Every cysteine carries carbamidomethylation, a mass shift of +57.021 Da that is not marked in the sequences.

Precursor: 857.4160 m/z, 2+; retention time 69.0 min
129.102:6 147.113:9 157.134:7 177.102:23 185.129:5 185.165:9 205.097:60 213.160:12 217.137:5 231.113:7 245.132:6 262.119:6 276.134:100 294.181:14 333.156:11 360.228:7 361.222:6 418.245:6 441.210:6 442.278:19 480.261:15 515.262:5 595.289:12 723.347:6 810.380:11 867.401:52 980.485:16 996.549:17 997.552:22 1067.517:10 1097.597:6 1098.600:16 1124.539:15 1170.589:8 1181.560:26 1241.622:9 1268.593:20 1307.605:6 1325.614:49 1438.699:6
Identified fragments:
* 147.113 = y1 +K
* 294.181 = y2 +F
* 480.261 = y3 +W
* 595.289 = y4 +D
* 723.347 = y5 +Q
* 810.380 = y6 +S
* 867.401 = y7 +G
* 980.485 = y8 +I
* 1067.517 = y9 +S
* 1124.539 = y10 +G
* 1181.560 = y11 +G
* 1268.593 = y12 +S
* 1325.614 = y13 +G
* 1438.699 = y14 +L
* 205.097 = b2 +GF
* 276.134 = b3 +A
* 129.102 = y1-H2O
* 1307.605 = y13-H2O
* 515.262 = b6-H2O
* 177.102 = a2
* 157.134 = AL-CO internal
* 185.129 = AL internal
ID: GFALGSGGSIGSQDWFK (prob. 0.99)
Monoisotopic mass: 1712.8158 Da; Intensity explained: 73%; Bond coverage: 15 of 16; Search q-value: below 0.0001; Measured neutral mass: 1712.817 Da

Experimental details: Organisms in this study: Sulfurospirillum multivorans and Sulfurospirillum cavolei NBRC 109482. Sample conditions: material: cells; extract: crude extract, short SDS gel cleanup. Protease for the digest: trypsin. Setup: Orbitrap Fusion, HCD.